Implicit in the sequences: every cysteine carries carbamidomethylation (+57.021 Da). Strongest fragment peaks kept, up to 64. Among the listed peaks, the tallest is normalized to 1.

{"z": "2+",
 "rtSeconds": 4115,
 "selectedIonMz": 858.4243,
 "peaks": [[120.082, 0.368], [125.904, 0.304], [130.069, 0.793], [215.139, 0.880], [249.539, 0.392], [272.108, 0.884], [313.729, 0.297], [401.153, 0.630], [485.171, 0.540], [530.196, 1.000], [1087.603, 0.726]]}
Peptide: [Delta:H(2)C(2)]-MNEEVEDLLLDLEK, tentative
What each peak is:
* 530.196 = b4
* 272.108 = b2
* 130.069 = a1
* 1087.603 = y9
* 401.153 = b3

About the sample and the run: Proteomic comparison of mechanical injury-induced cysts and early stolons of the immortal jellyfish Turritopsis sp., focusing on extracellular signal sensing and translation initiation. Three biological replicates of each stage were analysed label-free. Sample details: organism: Turritopsis sp; material: cyst; treatment: mechanical injury. Proteins were proteolysed with trypsin. Acquired on LTQ Orbitrap with HCD.